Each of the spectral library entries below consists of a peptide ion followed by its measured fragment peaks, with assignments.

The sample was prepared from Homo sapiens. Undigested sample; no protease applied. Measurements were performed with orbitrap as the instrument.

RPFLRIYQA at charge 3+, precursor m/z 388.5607
670.41 100 b_5
918.57 74 a_7
202.11 43
963.59 42
136.08 32 imm. Y
946.56 25 b_7
782.51 24
120.08 24 imm. F
285.18 23
123.12 18
755.50 18 a_6
485.29 16
201.09 16 y_2-NH3
568.36 16
133.09 16
653.39 11 b_5-NH3
768.46 11
850.54 10
514.31 10 b_4
1046.63 10
783.50 9 b_6
901.54 9
254.16 9 b_2
129.10 9
216.12 9
401.23 8 b_3
762.47 8
951.55 7
157.11 7
184.13 7
159.11 7
642.42 7 a_5
807.49 6
607.35 6
223.17 6
145.05 6
633.34 6 y_5-NH3
229.17 6
110.07 6
542.28 5
ID confidence: near certain

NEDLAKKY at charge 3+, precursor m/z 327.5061
103.04 100
265.13 62
509.31 39 y_4
86.10 27 imm. L/I
136.08 26 imm. Y
103.08 24
903.46 24
622.39 24 y_5
191.09 22
737.42 21 y_6
129.10 21
235.12 19
876.45 16
163.10 13
83.68 13
147.07 13
311.13 12
84.08 12 imm. K-NH3
310.18 11 y_2
84.05 11 imm. E-H2O
130.75 11
87.06 11 a_1
207.12 9
424.73 9 y_7-H2O++
374.21 7
201.12 7
173.08 7
269.06 6
167.05 6
182.08 6 y_1
374.13 6
119.07 6
130.76 6
209.10 6
211.13 5 y_3-NH3++
89.06 5
88.04 5 imm. D
140.04 4
309.09 3
283.82 3
ID confidence: near certain

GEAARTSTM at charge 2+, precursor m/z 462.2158
737.36 100 y_7
159.08 98 a_2
187.07 79 b_2
150.06 59 y_1
141.07 47
666.32 28 y_6
130.76 22
104.05 22 imm. M
905.51 17
129.10 17
102.06 16 imm. E
83.68 15
251.11 15 y_2
74.06 14 imm. T
588.31 12
595.29 11 y_5
673.32 11 b_7
133.03 11
359.03 10
258.11 10 b_3
746.38 8 a_8
124.04 8
130.77 8
130.74 7
136.08 6
84.04 6 imm. E-H2O
87.04 6
84.08 6
523.02 5
645.33 4 a_7
83.69 4
774.37 4 b_8
182.08 4
240.13 4
83.68 4
596.34 4
606.32 4
86.10 4
859.04 3
362.72 3
ID confidence: near certain

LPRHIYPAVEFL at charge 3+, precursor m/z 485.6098
120.08 100 imm. F
780.45 87 b_6
948.54 58 b_8
752.46 29 a_6
617.39 24 b_5
132.10 24 y_1
877.51 21 b_7
920.55 19 a_8
136.08 17 imm. Y
169.10 17 int PA
504.30 17 b_4
1019.62 14 a_9
129.10 14
589.39 11 a_5
835.46 11
1176.65 10 b_10
1047.61 10 b_9
201.20 9
1148.66 9 a_10
279.17 9 y_2
141.10 8 int PA-CO
667.37 7 int PRHIY
268.17 7 int PAV
110.07 5 imm. H
397.21 4 int PAVE
764.42 4 int PRHIYP
934.53 3
849.51 3 a_7
183.15 3 a_2
785.48 3
367.25 3 b_3
229.12 3 int VE
133.09 3
211.14 3 b_2
240.17 3
598.39 3
332.16 2 int YPA
187.11 2
616.40 2
229.17 2
ID confidence: near certain